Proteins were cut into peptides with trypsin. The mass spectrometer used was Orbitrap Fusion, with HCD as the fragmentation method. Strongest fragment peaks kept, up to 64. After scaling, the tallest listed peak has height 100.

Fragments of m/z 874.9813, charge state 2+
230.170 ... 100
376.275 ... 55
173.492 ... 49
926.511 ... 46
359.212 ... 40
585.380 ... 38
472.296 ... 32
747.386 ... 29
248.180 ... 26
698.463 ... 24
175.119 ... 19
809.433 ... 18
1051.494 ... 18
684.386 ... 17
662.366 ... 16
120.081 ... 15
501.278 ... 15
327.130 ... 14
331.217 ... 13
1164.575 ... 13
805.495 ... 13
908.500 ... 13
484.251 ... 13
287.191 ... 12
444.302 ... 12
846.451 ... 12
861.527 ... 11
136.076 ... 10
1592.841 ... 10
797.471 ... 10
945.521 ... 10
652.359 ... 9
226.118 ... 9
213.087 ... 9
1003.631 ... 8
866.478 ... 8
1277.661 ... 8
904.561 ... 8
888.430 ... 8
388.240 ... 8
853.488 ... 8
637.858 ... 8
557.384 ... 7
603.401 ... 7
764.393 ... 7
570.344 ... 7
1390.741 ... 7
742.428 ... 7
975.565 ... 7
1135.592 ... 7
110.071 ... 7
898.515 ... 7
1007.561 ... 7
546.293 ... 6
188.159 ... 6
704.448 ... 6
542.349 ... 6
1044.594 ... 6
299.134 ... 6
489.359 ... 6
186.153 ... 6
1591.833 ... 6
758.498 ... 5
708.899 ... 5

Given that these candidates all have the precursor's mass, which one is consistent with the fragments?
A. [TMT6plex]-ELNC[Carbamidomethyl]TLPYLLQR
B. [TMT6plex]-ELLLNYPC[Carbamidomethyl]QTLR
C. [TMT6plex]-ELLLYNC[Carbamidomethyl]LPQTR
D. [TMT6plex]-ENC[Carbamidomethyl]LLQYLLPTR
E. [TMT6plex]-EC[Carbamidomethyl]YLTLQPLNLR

Answer: C ([TMT6plex]-ELLLYNC[Carbamidomethyl]LPQTR).

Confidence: 0.99
Matched peaks: 175.119 -> y1; 501.278 -> y4; 888.430 -> y7; 1051.494 -> y8; 1164.575 -> y9; 1277.661 -> y10; 1390.741 -> y11; 359.212 -> b1; 472.296 -> b2; 585.380 -> b3; 698.463 -> b4; 861.527 -> b5; 975.565 -> b6; 1135.592 -> b7; 484.251 -> y4-NH3; 331.217 -> a1; 444.302 -> a2; 557.384 -> a3; 866.478 -> precursor-NH3++; 136.076 -> imm Y; 230.170 -> intact tag
Further peaks fit a co-eluting peptide: [TMT6plex]-GPFTDVVTTNLK[TMT6plex] [z=2] - 376.275 -> y1; 489.359 -> y2; 603.401 -> y3; 704.448 -> y4; 747.386 -> b5; 805.495 -> y5; 846.451 -> b6; 904.561 -> y6; 945.521 -> b7; 1003.631 -> y7